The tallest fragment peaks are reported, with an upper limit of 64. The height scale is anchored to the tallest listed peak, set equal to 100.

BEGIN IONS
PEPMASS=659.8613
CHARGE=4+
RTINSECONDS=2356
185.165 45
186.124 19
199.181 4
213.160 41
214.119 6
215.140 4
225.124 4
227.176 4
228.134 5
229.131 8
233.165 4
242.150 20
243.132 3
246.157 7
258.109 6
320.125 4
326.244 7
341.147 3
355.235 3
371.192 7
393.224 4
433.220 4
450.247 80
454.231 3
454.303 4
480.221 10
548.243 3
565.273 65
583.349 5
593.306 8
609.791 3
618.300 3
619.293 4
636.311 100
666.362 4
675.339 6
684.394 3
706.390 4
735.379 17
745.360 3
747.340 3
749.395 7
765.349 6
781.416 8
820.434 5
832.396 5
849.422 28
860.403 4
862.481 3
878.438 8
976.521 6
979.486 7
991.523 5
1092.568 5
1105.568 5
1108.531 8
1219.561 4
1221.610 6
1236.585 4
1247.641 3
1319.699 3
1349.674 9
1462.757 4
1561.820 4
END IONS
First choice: VILQETLEGVGHLGDLINVADGFAR, probability 99%
Modifications: none
Calculated monoisotopic mass: 2635.3970 Da
Precursor error: +7.2 ppm
Share of listed intensity explained: 79%
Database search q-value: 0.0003
Source protein: Large ribosomal subunit protein bL9 (rplI, A0A0K2G6G8)
Protein positions: 3-27
Species: Nitrospira moscoviensis
Residues whose order the peaks leave open: V1-I2, L7-G11, H12-L13, G14-D15, A24-R25
Interpreted peaks:
* 636.311 = y6
* 450.247 = y4
* 565.273 = y5
* 185.165 = a2
* 213.160 = b2
* 849.422 = y8
* 242.150 = LQ internal
* 186.124 = NV-CO internal
* 735.379 = y7
* 781.416 = b15(2+)
* 229.131 = y2-NH3
* 371.192 = LQE internal
* 749.395 = y14(2+)
* 326.244 = b3
* 246.157 = y2
* 258.109 = QE internal
* 214.119 = NV internal
* 832.396 = y8-NH3
* 583.349 = b5
* 228.134 = IN internal
* 454.303 = b4
* 225.124 = LE-H2O internal
* 393.224 = y3
* 320.125 = DGF internal
* 1561.820 = b15
* 199.181 = IL-CO internal
* 215.140 = TL internal
* 227.176 = IL internal
* 433.220 = y4-NH3
* 684.394 = b6
* 355.235 = ILQ internal
* 1247.641 = y12
* 243.132 = LE internal
* 548.243 = y5-NH3
* 618.300 = y6-H2O

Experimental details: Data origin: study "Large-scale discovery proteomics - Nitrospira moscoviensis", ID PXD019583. In terms of species, the sample is from Nitrospira moscoviensis. Recorded for this sample: strain: M-1; genome: NZ_CP011801.1; material: cells; medium: NOB mineral salts medium with nitrite; setting: membrane bioreactor, steady state; extract: membrane protein fraction (DDM solubilised). The peptides come from proteins digested with trypsin. Which instrument? Q Exactive.